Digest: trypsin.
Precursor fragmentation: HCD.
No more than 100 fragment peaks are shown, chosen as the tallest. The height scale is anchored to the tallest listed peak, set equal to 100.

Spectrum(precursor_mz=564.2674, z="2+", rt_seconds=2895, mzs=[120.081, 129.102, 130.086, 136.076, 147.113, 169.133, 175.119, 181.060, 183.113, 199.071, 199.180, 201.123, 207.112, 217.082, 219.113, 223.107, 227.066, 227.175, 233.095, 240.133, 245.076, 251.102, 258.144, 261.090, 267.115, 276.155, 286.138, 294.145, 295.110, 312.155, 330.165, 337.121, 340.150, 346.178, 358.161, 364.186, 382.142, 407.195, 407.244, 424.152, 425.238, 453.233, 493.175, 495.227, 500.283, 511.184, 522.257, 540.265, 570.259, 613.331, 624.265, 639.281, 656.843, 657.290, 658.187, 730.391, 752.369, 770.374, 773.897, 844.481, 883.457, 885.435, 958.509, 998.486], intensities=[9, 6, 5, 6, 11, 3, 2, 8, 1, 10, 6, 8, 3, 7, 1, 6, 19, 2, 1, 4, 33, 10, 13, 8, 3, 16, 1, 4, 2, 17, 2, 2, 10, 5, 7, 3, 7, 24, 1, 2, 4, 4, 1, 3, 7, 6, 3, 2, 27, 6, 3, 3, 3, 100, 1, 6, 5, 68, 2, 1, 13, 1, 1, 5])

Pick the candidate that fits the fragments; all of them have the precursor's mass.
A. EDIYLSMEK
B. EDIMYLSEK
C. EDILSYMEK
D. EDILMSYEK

Choice C, EDILSYMEK.

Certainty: 99%
Ions assigned: 129.102: y1-H2O, 130.086: y1-NH3, 136.076: immonium Y, 147.113: y1, 183.113: internal LS-H2O, 199.180: internal IL-CO, 201.123: internal LS, 217.082: a2, 223.107: internal SY-CO, 227.066: b2-H2O, 227.175: internal IL, 233.095: internal ME-CO, 245.076: b2, 251.102: internal SY, 258.144: y2-H2O, 261.090: internal ME, 267.115: internal YM-CO, 276.155: y2, 295.110: internal YM, 330.165: a3, 340.150: b3-H2O, 346.178: internal LSY-H2O, 358.161: b3, 364.186: internal LSY, 382.142: internal SYM, 407.195: y3, 424.152: internal YME, 453.233: b4-H2O, 495.227: internal LSYM, 511.184: internal SYME, 540.265: b5-H2O, 570.259: y4, 639.281: y5-H2O, 657.290: y5, 752.369: y6-H2O, 770.374: y6, 883.457: y7, 998.486: y8